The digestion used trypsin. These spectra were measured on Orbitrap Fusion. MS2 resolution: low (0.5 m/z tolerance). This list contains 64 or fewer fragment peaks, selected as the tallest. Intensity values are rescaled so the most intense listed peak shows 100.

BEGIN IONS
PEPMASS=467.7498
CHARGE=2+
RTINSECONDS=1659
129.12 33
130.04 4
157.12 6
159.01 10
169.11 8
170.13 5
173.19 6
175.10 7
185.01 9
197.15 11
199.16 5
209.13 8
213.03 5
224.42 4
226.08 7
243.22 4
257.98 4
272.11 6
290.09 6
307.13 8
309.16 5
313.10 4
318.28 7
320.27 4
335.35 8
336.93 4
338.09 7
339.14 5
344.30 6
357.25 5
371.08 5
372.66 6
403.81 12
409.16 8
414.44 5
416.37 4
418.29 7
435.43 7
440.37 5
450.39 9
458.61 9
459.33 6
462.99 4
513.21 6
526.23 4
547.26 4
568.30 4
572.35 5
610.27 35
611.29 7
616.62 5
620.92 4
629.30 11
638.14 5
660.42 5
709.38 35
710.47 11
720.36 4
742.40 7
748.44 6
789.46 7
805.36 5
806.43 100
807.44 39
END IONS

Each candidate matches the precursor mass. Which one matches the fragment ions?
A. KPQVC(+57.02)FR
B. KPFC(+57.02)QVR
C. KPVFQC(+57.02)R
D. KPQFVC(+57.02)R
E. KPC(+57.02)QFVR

KPVFQC(+57.02)R, labeled C. b and y ion matches: 6 for A, 5 for B, 8 for C, 6 for D and 6 for E.

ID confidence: 99%
Explained peaks: y1-H2O 157.12 | y1 175.10 | b2-NH3 209.13 | b2 226.08 | b3-H2O 307.13 | y2 335.35 | y6++ 403.81 | parent-H2O++ 458.61 | a5 572.35 | y4 610.27 | y4 13C 611.29 | y5 709.38 | y5 13C 710.47 | b6-H2O 742.40 | y6 806.43 | y6 13C 807.44